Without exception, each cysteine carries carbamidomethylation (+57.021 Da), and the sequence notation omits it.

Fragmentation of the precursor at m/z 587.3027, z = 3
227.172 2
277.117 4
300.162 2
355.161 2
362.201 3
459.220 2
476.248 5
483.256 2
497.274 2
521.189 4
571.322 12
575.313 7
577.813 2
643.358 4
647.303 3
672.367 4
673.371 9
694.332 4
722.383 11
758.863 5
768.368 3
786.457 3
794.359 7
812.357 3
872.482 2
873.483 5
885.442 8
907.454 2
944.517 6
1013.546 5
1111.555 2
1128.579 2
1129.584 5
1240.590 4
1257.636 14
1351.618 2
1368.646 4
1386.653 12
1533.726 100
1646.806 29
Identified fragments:
y3 +NTK: 362.201
y4 +N: 476.248
y5 +V: 575.313
y6 +F: 722.383
y7 +Y: 885.442
y8 +K: 1013.546
y9 +D: 1128.579
y10 +E: 1257.636
y11 +E: 1386.653
y12 +F: 1533.726
y13 +I: 1646.806
b2 +II: 227.172
y4-NH3: 459.220
y9-NH3: 1111.555
y10-NH3: 1240.590
y11-H2O: 1368.646
y12-NH3^2+: 758.863
int(FE): 277.117
int(FEED): 521.189
Candidate: IIFEEDKYFVNNTK
Match confidence: 0.99
Modified residues: none; Chemical formula: C82H122N18O25; Precursor mass error: +1.9 ppm; Intensity explained: 73%; Bond coverage: 11 of 13; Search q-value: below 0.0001; Source protein: Putative cysteine ligase BshC (bshC, A5F9Z4); Location: 288-301; Measured neutral mass: 1758.886 Da; Order not shown by the fragments: N12-K14

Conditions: Species: Flavobacterium johnsoniae. For digestion, trypsin was used. MS/MS acquired on timsTOF Pro.